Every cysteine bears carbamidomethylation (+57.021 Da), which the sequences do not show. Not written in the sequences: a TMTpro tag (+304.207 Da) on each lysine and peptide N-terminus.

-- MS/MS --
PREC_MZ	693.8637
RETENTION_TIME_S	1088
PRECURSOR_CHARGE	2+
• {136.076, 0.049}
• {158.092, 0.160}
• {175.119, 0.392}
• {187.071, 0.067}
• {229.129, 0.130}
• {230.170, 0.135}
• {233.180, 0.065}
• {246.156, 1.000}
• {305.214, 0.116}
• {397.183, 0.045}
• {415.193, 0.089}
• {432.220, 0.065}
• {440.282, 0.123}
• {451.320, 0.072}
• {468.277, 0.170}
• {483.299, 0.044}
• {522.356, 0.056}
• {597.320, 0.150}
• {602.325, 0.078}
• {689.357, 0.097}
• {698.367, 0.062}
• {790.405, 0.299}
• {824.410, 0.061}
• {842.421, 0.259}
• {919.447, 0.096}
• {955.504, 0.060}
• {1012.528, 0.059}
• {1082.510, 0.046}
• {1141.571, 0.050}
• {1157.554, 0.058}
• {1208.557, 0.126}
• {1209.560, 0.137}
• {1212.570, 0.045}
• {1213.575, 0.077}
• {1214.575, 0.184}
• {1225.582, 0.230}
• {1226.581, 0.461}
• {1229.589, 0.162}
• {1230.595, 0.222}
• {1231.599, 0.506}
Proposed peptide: YETSGIGEAR
Confidence: 99%
PTMs: only the fixed ones
Molecular formula: C53[13C]7H96N14[15N]2O21
Calculated mass: 1385.7111 Da
Intensity explained: 58%
Cleavages seen: 9 of 9
Protein: Syntaxin-binding protein 1 (Stxbp1, P61765)
Protein's organism: Rattus norvegicus
Residues whose order the peaks leave open: none
Interpreted peaks:
136.076: imm Y
158.092: y1-NH3
175.119: y1
187.071: internal GE
229.129: y2-NH3
246.156: y2
305.214: intact tag
415.193: y4-NH3
432.220: y4
440.282: a1
468.277: b1
597.320: b2
602.325: y6
689.357: y7
698.367: b3
790.405: y8
824.410: b5-H2O
842.421: b5
919.447: y9
955.504: b6
1012.528: b7
1141.571: b8

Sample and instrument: Organism of origin: Rattus norvegicus. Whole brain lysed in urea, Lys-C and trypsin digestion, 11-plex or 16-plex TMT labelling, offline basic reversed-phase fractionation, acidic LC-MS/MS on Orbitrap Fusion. Experimental condition: material: whole brain. enzyme=trypsin. Data were collected with HCD fragmentation on Orbitrap Fusion.